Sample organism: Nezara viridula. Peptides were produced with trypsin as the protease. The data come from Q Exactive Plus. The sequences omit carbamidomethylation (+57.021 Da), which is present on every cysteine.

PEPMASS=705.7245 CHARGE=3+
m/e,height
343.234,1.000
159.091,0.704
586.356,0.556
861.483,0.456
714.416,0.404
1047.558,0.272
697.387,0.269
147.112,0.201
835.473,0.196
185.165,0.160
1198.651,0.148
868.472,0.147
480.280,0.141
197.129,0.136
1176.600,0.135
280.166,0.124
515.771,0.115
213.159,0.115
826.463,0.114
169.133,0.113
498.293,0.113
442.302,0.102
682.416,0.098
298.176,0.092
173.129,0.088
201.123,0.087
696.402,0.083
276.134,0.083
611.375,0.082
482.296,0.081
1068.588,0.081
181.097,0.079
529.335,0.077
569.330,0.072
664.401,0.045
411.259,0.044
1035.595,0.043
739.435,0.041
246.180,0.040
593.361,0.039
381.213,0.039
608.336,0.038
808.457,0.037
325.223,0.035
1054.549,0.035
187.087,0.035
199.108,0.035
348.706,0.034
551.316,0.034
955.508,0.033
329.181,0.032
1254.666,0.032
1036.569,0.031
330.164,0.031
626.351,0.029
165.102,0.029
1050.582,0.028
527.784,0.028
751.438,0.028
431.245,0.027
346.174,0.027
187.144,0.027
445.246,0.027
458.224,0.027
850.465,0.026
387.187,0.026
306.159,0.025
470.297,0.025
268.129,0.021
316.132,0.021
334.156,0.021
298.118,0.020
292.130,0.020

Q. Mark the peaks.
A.
- 147.112: y1
- 246.180: y2
- 343.234: y3
- 442.302: y4
- 529.335: y5
- 586.356: y6
- 714.416: y7
- 861.483: y8
- 431.245: y8 2+
- 1047.558: y9
- 1176.600: y10
- 201.123: b2
- 298.176: b3
- 498.293: b5
- 611.375: b6
- 682.416: b7
- 826.463: b9
- 1068.588: b11
- 1254.666: b12
- 325.223: y3-H2O
- 569.330: y6-NH3
- 696.402: y7-H2O
- 697.387: y7-NH3
- 348.706: y7-H2O 2+
- 515.771: y9-NH3 2+
- 850.465: y16-NH3 2+
- 280.166: b3-H2O
- 381.213: b4-H2O
- 480.280: b5-H2O
- 593.361: b6-H2O
- 664.401: b7-H2O
- 751.438: b8-H2O
- 808.457: b9-H2O
- 1050.582: b11-H2O
- 173.129: a2
- 470.297: a5
- 169.133: int(VP-CO)
- 181.097: int(PT-H2O)
- 185.165: int(VL-CO)
- 197.129: int(VP)
- 199.108: int(PT)
- 213.159: int(VL)
- 276.134: int(FQ)
- 306.159: int(WF-CO)
- 329.181: int(LASG)
- 334.156: int(WF)
- 387.187: int(SGLE)
- 411.259: int(PTVL)
- 482.296: int(PTVLA)
- 159.091: imm(W)

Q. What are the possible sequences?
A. LSPTVLASGLEWFQGSVPVK
Match confidence: 0.99
Runners-up: none

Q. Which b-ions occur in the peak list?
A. b2, b3, b5, b6, b7, b9, b11 and b12.

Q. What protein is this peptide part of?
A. CRAL-TRIO domain-containing protein (NEZAVI_LOCUS9158, A0A9P0HCI1), residues 157 to 176.

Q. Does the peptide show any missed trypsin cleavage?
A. None.

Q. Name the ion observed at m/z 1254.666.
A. Ion: b12. m/z: 1254.666. Corresponds to the first 12 residues (LSPTVLASGLEW), charge 1+.